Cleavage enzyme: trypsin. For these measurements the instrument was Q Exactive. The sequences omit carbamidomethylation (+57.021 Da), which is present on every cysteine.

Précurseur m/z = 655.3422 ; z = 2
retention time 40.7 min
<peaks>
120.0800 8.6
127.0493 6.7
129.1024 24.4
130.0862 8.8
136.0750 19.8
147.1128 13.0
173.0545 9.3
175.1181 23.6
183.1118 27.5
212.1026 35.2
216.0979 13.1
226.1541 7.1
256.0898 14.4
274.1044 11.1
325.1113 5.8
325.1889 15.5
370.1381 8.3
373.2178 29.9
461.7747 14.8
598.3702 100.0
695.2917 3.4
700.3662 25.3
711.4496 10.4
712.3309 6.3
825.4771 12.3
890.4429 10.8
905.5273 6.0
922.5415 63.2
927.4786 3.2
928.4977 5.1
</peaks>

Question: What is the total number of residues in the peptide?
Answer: Its length is 12 residues.

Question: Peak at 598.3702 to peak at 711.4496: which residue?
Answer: Gap 113.0794: leucine or isoleucine (L/I), residue mass 113.0841.

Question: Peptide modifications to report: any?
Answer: No, none to report.

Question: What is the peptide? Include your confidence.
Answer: GDTNPNIPKPTR
Assignment confidence: 99%

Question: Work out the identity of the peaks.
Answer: 173.05 [b2]; 175.12 [y1]; 212.10 [NP internal]; 216.10 [TN internal]; 226.15 [PK internal]; 256.09 [b3-H2O]; 274.10 [b3]; 370.14 [b4-H2O]; 373.22 [y3]; 461.77 [y8^2]; 598.37 [y5]; 695.29 [b7-NH3]; 711.45 [y6]; 712.33 [b7]; 905.53 [y8-NH3]; 922.54 [y8]

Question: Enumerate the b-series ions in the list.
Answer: b2, b3 and b7.